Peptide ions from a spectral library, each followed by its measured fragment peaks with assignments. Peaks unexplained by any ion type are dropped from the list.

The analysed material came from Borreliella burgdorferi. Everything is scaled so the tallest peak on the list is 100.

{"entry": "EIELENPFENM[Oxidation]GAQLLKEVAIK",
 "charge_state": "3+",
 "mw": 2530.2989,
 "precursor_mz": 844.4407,
 "ms2": [[120.0809, 12, "immonium F"], [129.1022, 48, "y1-H2O"], [147.1129, 27, "y1"], [215.1392, 100, "a2"], [225.1237, 39, "b2-H2O"], [226.0825, 12, "int EN-H2O"], [243.1342, 56, "b2"], [244.0930, 15, "int EN"], [260.1970, 16, "y2"], [331.2346, 27, "y3"], [354.1667, 29, "b3-H2O"], [372.1769, 26, "b3"], [374.1725, 11, "int PFE"], [428.2515, 11, "int KEVA"], [430.3040, 15, "y4"], [467.2516, 10, "b4-H2O"], [488.2148, 10, "int ENPF"], [541.3351, 13, "y5-H2O"], [559.3445, 10, "y5"], [687.4386, 11, "y6"], [715.9066, 10, "y13^2"], [780.4308, 11, "y14^2"], [800.5241, 18, "y7"], [870.4877, 25, "y16-CH4SO^2"], [893.4819, 10, "y16-H2O^2"], [902.4896, 52, "y16^2"], [913.6110, 12, "y8"], [1041.6707, 9, "y9"], [1169.7268, 27, "y11"], [1430.8038, 11, "y13"], [1559.8521, 10, "y14"]]}
P(correct): 99%

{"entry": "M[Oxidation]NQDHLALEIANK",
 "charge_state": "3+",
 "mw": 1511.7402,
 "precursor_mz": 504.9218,
 "ms2": [[102.0553, 19, "immonium E"], [110.0716, 19, "immonium H"], [129.1026, 100, "y1-H2O"], [130.0866, 22, "y1-NH3"], [147.1132, 58, "y1"], [261.1569, 28, "y2"], [332.1940, 28, "y3"], [445.2784, 27, "y4"], [470.2258, 43, "b8^2"], [574.3212, 23, "y5"], [578.2335, 17, "b5-CH4SO"], [642.2319, 19, "b5"], [687.4044, 25, "y6"], [758.4421, 32, "y7"]]}
P(correct): 99%

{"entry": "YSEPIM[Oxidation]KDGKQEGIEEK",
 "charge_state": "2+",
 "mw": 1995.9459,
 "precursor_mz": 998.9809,
 "ms2": [[129.1022, 8, "y1-H2O"], [136.0758, 13, "immonium Y"], [233.0922, 16, "b2-H2O"], [251.1028, 12, "b2"], [258.1451, 14, "y2-H2O"], [276.1557, 16, "y2"], [358.1802, 12, "int PIM[Oxidation]"], [362.1353, 17, "b3-H2O"], [387.1880, 21, "y3-H2O"], [405.1986, 20, "y3"], [477.1987, 9, "b4"], [575.3050, 23, "y5"], [704.3475, 31, "y6"], [777.4139, 64, "y14-CH4SO^2"], [809.4130, 71, "y14^2"], [815.3800, 9, "y7-NH3"], [832.4057, 12, "y7"], [864.9293, 10, "y15-H2O^2"], [885.4501, 8, "y16-CH4SO^2"], [917.4449, 9, "y16^2"], [966.9832, 100, "precursor-CH4SO^2"], [980.4399, 9, "b8"], [989.9766, 15, "precursor-H2O^2"], [1017.5223, 39, "y9"], [1114.5389, 8, "y10-H2O"], [1132.5488, 39, "y10"], [1260.6447, 37, "y11"], [1343.6790, 31, "y12-CH4SO"], [1407.6844, 18, "y12"], [1456.7640, 10, "y13-CH4SO"], [1528.7625, 8, "b14-CH4SO"], [1553.8159, 16, "y14-CH4SO"], [1592.7628, 8, "b14"], [1617.8164, 10, "y14"]]}
P(correct): 99%

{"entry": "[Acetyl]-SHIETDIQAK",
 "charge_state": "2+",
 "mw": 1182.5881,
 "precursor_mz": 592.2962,
 "ms2": [[86.0965, 65, "immonium L/I"], [102.0551, 17, "a1"], [110.0714, 36, "immonium H"], [129.1024, 100, "y1-H2O"], [130.0864, 16, "y1-NH3"], [147.1129, 27, "y1"], [218.1502, 28, "y2"], [329.1827, 18, "y3-NH3"], [346.2093, 16, "y3"], [459.2936, 24, "y4"], [527.7816, 26, "y9^2"], [675.3682, 22, "y6"], [804.4117, 79, "y7"], [917.4954, 66, "y8"]]}
P(correct): 90%